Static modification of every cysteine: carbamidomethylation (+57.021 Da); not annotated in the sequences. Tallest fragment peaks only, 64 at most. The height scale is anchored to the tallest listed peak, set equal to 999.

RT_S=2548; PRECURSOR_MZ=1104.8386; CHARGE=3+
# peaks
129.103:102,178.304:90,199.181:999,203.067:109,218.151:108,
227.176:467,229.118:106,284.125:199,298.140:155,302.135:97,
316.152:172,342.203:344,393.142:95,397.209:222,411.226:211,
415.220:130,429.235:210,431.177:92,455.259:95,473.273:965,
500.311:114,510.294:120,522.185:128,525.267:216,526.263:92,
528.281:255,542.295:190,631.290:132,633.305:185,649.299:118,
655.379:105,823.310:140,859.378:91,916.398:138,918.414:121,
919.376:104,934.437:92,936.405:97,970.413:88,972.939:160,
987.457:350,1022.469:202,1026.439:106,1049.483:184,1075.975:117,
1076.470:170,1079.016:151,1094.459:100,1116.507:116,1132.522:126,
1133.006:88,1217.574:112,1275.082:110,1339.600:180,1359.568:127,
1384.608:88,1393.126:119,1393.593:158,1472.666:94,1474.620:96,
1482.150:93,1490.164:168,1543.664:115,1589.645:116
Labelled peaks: no ion series assigned
Possible sequences: not identified

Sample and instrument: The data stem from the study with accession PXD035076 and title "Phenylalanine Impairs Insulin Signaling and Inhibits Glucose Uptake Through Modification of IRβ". Derived from Homo sapiens. Recorded for this sample: strain: HepG2; material: cells; genotype: ectopic expression of FLAG-tagged insulin receptor; extract: anti-FLAG immunoprecipitation of insulin receptor, on-bead trypsin digest. Proteolysis: trypsin. MS2 spectra: HCD, acquired on Orbitrap Fusion Lumos.